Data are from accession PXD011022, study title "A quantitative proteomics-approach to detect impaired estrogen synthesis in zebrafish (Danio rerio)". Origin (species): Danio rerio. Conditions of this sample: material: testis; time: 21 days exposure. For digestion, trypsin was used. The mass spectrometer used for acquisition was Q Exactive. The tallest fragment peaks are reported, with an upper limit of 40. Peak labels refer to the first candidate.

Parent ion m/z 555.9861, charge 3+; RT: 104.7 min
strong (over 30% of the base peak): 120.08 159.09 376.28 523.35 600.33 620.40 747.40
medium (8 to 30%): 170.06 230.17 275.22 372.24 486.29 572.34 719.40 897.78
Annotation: 120.08 [immonium F], 159.09 [immonium W], 230.17 [tag ion], 372.24 [b2], 376.28 [y1], 486.29 [b3], 523.35 [y2], 572.34 [a4], 600.33 [b4], 620.40 [y3], 719.40 [a5], 747.40 [b5]
Peptide: (+229.16)-AANNFLWPFK(+229.16)
Assignment confidence: 99%
Modified residues: a TMT 6/10/11-plex tag on the N-terminus and a TMT 6/10/11-plex tag on K10
Formula: C76[13C]8H122N16[15N]2O17
Calculated mass: 1664.9444 Da
Mass error: -4.8 ppm
Backbone bonds with an ion: 7 of 9
Taxon: Danio rerio